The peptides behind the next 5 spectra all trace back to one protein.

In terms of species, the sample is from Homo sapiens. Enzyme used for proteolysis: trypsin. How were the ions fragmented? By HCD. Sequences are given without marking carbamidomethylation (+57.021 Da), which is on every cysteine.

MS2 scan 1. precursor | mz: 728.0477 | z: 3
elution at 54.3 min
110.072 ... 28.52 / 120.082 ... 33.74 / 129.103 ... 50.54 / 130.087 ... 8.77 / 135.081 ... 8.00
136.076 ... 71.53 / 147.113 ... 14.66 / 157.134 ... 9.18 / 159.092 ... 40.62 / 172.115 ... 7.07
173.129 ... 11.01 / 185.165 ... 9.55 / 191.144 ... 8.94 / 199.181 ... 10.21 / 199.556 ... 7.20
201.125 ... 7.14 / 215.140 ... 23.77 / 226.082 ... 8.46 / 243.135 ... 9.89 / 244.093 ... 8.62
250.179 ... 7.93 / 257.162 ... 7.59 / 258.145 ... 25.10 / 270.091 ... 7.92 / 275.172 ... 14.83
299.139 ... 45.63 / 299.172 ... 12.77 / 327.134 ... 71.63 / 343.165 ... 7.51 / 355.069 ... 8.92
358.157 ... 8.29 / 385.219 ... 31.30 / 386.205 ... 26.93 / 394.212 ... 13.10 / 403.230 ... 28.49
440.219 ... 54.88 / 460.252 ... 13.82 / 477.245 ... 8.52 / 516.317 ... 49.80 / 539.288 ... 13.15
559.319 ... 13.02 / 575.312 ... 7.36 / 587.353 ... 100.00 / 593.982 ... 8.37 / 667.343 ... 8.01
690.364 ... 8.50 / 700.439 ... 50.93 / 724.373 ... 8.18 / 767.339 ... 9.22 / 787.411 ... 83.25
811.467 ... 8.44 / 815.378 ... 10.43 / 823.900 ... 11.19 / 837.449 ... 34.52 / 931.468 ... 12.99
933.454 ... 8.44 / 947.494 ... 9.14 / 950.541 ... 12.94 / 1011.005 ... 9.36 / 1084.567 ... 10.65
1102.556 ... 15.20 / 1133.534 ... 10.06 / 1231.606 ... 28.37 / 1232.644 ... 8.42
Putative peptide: YYLVQGLIEDCQLALQQK
Estimated confidence: very strong
Fragment assignments: y1 147.113, y2 275.172, y3 403.230, y4 516.317, y5 587.353, y6 700.439, b2 327.134, b3 440.219, b4 539.288, b5 667.343, b6 724.373, b7 837.449, b8 950.541, y1-H2O 129.103, y1-NH3 130.087, y2-H2O 257.162, y2-NH3 258.145, y3-H2O 385.219, y3-NH3 386.205, y7-NH3 811.467, a2 299.139, int. IE-CO 215.140, int. IE 243.135, int. QGL 299.172, immonium Y 136.076

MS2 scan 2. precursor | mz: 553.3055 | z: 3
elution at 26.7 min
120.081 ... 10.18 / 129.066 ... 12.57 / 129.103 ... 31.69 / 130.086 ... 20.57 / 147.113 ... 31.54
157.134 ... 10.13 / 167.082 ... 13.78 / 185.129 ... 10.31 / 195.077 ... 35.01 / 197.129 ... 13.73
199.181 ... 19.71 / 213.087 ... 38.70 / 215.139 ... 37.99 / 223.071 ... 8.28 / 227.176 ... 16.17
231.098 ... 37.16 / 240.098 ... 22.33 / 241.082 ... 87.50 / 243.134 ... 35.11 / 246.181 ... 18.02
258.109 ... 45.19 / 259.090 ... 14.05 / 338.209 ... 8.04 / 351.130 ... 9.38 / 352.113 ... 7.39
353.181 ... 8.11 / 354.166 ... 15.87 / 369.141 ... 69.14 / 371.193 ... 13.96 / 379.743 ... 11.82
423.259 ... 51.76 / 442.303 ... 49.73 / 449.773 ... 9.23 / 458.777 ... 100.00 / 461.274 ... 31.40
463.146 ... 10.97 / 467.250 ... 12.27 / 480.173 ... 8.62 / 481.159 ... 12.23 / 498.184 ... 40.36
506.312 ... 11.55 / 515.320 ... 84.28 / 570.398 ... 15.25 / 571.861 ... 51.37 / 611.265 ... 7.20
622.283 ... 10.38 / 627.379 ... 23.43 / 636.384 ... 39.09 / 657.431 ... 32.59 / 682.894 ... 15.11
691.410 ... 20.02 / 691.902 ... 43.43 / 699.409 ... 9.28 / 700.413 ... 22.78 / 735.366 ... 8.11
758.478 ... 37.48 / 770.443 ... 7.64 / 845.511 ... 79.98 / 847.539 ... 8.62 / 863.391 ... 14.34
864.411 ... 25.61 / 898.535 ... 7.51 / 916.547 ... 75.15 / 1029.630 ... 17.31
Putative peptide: EEQQ[Deamidated]LLASTSKPVVK
Estimated confidence: very strong
Fragment assignments: y1 147.113, y2 246.181, y4 442.303, y5 570.398, y6 657.431, y7 758.478, y7++ 379.743, y8 845.511, y8++ 423.259, y9 916.547, y9++ 458.777, y10 1029.630, y10++ 515.320, y11++ 571.861, y12++ 636.384, y13++ 700.413, b2 259.090, y1-H2O 129.103, y1-NH3 130.086, y9-H2O 898.535, y9-H2O++ 449.773, y10-H2O++ 506.312, y12-H2O++ 627.379, y13-H2O++ 691.410, y13-NH3++ 691.902, b2-H2O 241.082, b3-H2O 369.141, b4-H2O 498.184, b5-H2O 611.265, a2 231.098, int. LA-CO 157.134, int. LA 185.129, int. PV 197.129, int. LL-CO 199.181, int. Q[Deamidated]L-CO 215.139, int. LL 227.176, int. EQ-H2O 240.098, int. Q[Deamidated]L 243.134, int. EQ 258.109, int. QQ[Deamidated]L 371.193

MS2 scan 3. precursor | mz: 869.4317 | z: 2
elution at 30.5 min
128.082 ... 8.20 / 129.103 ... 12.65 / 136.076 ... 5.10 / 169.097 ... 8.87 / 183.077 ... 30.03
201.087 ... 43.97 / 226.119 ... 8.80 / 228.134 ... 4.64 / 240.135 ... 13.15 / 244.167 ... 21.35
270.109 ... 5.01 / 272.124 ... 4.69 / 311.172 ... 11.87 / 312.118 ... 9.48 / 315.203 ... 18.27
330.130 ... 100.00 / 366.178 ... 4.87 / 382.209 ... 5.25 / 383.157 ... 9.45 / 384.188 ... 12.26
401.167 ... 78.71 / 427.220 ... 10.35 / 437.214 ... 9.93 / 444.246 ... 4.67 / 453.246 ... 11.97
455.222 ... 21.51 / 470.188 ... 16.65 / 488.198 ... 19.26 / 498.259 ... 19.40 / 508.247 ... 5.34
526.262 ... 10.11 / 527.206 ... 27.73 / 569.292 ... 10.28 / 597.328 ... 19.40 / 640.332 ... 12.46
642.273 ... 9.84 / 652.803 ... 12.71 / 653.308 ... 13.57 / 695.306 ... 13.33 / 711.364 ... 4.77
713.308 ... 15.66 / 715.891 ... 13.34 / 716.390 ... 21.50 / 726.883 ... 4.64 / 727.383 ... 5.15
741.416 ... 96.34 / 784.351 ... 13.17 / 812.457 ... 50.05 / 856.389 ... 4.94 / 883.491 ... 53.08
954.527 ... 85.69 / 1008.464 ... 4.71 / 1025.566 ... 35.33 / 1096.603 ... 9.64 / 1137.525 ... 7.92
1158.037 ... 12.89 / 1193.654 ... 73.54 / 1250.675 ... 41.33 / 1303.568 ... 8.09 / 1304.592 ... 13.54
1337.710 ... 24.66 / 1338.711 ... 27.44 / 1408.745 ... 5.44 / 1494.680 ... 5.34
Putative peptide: [Acetyl]-SAEASGPAAAAAPSLEAPK
Estimated confidence: strong
Fragment assignments: y2 244.167, y3 315.203, y4 444.246, y7 741.416, y8 812.457, y9 883.491, y10 954.527, y11 1025.566, y12 1096.603, y13 1193.654, y13++ 597.328, y14 1250.675, y15 1337.710, y16 1408.745, b2 201.087, b3 330.130, b4 401.167, b5 488.198, b7 642.273, b8 713.308, b9 784.351, y1-H2O 129.103, y4-NH3 427.220, b2-H2O 183.077, b3-H2O 312.118, b4-H2O 383.157, b5-H2O 470.188, b6-H2O 527.206, b8-H2O 695.306, int. PA 169.097, int. GPA 226.119, int. PAA 240.135, int. AEA 272.124, int. PAAA 311.172, int. PAAAA 382.209, int. PAAAAA 453.246, int. PSLEA 498.259, y15 iso1 1338.711

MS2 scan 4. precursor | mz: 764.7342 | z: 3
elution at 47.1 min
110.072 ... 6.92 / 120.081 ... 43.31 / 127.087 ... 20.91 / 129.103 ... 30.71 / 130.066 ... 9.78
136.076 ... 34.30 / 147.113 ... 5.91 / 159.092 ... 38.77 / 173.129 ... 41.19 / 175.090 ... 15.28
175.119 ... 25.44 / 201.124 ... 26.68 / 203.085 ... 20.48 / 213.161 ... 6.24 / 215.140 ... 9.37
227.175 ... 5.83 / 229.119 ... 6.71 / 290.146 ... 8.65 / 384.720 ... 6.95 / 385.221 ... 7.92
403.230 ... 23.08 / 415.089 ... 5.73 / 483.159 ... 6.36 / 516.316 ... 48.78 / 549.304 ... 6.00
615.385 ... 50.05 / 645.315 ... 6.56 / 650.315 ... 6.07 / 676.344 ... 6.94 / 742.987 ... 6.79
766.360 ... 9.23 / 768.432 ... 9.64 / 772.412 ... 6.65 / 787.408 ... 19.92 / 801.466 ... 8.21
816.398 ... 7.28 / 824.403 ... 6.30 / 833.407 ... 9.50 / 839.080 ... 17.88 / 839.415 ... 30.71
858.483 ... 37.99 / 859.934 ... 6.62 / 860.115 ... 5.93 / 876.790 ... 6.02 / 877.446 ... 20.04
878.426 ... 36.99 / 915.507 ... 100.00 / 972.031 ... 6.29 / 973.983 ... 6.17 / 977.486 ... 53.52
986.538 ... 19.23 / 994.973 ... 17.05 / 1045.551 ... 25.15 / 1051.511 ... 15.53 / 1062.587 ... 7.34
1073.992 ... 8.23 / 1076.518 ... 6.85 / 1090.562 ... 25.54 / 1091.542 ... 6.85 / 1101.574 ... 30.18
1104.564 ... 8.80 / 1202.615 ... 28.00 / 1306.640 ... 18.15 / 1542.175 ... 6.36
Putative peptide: AMFSGRVEVLTDAGGWVLIDR
Estimated confidence: very strong
Fragment assignments: y1 175.119, y2 290.146, y3 403.230, y4 516.316, y5 615.385, y6 801.466, y7 858.483, y8 915.507, y9 986.538, y10 1101.574, y11 1202.615, y14++ 772.412, y18++ 972.031, y19++ 1045.551, b2 203.085, b6 650.315, b8 878.426, b9 977.486, b10 1090.562, b12 1306.640, b16++ 839.415, y3-H2O 385.221, b12-NH3++ 645.315, a2 175.090, int. VE-CO 201.124, int. VL 213.161, int. LT 215.140, int. LI 227.175, int. VE 229.119, immonium F 120.081, immonium W 159.092

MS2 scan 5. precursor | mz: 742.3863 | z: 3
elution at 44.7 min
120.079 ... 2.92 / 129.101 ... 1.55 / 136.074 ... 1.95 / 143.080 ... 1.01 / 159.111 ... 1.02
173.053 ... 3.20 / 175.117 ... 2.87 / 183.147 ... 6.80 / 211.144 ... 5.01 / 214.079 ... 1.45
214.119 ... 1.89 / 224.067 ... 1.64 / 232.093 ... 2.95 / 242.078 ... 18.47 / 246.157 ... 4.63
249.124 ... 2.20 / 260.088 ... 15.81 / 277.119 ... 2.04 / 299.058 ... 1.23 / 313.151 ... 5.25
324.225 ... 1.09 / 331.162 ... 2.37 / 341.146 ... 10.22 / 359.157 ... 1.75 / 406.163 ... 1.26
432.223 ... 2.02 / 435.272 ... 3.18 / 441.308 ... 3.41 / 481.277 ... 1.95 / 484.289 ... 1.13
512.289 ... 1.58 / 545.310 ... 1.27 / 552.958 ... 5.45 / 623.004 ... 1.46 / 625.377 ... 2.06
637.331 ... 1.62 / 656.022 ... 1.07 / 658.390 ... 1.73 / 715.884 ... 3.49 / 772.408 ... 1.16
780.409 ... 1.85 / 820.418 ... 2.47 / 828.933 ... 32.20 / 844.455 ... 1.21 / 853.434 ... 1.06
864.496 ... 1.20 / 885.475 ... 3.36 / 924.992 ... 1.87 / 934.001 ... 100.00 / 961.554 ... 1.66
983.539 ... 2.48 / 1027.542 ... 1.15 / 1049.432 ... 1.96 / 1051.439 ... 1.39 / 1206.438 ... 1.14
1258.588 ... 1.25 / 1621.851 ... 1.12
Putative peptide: DGSVPLPESTRELGELLGEAR
Estimated confidence: very strong
Fragment assignments: y1 175.117, y2 246.157, y4 432.223, y5 545.310, y6 658.390, y8 844.455, y13++ 715.884, y14++ 780.409, y15++ 828.933, y16++ 885.475, y17++ 934.001, y18++ 983.539, y18+++ 656.022, b2 173.053, b3 260.088, b4 359.157, y15-NH3++ 820.418, y17-H2O++ 924.992, b3-H2O 242.078, b4-H2O 341.146, a3 232.093, a4 331.162, int. PL 211.144

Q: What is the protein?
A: BTB/POZ domain-containing adapter for CUL3-mediated RhoA degradation protein 1 (KCTD13, Q8WZ19).

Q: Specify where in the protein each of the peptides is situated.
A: SAEASGPAAAAAPSLEAPK (2-20), AMFSGRVEVLTDAGGWVLIDR (68-88), DGSVPLPESTRELGELLGEAR (102-122), YYLVQGLIEDCQLALQQK (123-140), EEQQLLASTSKPVVK (158-172).

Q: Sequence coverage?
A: 29% (94 of 329 residues).